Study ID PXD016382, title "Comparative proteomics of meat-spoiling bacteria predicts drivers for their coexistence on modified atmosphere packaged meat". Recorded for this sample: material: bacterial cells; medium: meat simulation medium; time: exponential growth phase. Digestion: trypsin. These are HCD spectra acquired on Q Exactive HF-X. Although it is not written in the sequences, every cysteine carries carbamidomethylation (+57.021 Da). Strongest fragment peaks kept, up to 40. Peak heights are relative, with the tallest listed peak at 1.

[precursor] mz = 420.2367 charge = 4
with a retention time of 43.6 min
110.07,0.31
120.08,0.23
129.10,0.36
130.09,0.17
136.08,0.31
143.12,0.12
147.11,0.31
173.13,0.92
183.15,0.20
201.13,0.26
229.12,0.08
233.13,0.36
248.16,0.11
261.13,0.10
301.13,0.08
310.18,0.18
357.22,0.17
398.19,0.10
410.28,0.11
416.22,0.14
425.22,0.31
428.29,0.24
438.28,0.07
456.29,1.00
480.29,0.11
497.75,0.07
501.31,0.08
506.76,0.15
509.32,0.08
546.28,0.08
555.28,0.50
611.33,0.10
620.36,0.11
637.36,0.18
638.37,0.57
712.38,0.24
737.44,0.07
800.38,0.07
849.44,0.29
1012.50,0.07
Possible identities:
1. KVEVLPYHTMGLYK, probability 99%
Molecular formula: C79H124N18O20S
Intensity explained: 68%
Measured neutral mass: 1676.918 Da
Labelled peaks:
110.07	H immonium
129.10	y1-H2O
130.09	y1-NH3
136.08	Y immonium
147.11	y1
201.13	int(VE-CO)
229.12	int(VE)
233.13	int(PY-CO)
261.13	int(PY)
301.13	int(YH)
310.18	y2
357.22	b3
398.19	int(PYH)
416.22	y7-H2O++
425.22	y7++
428.29	a4
438.28	b4-H2O
456.29	b4
480.29	y4
497.75	y8-H2O++
506.76	y8++
546.28	y9-H2O++
555.28	y9++
611.33	y5
712.38	y6
849.44	y7
1012.50	y8